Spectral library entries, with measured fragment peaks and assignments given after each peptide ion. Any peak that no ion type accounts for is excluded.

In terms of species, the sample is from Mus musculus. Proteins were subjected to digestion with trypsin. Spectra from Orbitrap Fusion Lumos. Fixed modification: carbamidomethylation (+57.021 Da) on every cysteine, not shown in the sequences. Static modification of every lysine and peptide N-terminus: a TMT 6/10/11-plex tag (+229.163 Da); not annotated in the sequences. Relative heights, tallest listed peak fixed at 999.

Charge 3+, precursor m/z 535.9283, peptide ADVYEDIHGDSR
136.076 408 immonium Y
158.093 77 y1-NH3
175.119 281 y1
195.087 99 internal HG
230.170 311 whole tag
245.124 51 y2-NH3
262.151 999 y2
286.133 311 y5(2+)
301.208 86 b1
310.115 91 internal HGD
416.234 638 b2
434.199 370 y4
487.309 84 a3
515.303 520 b3
554.232 46 y5-NH3
571.258 305 y5
650.371 61 a4
678.366 251 b4
807.409 158 b5
922.434 684 b6
Certainty: 0.99